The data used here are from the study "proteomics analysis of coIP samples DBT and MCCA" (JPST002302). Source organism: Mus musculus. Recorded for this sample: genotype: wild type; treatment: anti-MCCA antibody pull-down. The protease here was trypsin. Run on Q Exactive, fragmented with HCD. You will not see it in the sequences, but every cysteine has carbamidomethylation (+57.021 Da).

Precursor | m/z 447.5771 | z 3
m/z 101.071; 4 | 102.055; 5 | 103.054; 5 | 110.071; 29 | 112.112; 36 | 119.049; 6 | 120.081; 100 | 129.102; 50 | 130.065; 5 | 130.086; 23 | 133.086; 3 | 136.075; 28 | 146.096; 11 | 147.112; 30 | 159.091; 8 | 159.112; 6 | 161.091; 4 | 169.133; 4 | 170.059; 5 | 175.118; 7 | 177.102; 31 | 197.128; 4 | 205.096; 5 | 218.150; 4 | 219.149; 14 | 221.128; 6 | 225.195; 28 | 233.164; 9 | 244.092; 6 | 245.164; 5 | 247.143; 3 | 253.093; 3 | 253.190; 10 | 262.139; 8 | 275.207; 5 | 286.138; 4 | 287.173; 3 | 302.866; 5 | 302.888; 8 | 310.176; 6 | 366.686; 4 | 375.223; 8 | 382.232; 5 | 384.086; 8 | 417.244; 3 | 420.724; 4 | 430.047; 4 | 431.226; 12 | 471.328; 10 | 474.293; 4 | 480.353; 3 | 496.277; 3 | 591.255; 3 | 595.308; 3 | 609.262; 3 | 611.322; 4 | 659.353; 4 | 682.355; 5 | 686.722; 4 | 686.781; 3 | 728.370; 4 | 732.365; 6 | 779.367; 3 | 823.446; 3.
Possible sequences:
- (+26)-IIENLHDVAYK (0.85)
- none of these (0.15)
PTMs: an acetaldehyde adduct on the N-terminus; Calculated monoisotopic mass: 1339.7136 Da; Error: -3.1 ppm; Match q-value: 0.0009; Protein match: Cytochrome b-c1 complex subunit 2, mitochondrial (Uqcrc2, Q9DB77); Species: Mus musculus; Stretches of unproven order: I1-I2, V8-A9
Annotation: 102.055 imm(E), 110.071 imm(H), 112.112 a(1), 129.102 y(1)-18, 130.086 y(1)-17, 136.075 imm(Y), 147.112 y(1), 225.195 a(2), 253.190 b(2), 286.138 internal DVA, 310.176 y(2), 366.686 y(6)(2+), 382.232 b(3), 431.226 b(7)(2+), 496.277 b(4), 595.308 y(5), 732.365 y(6)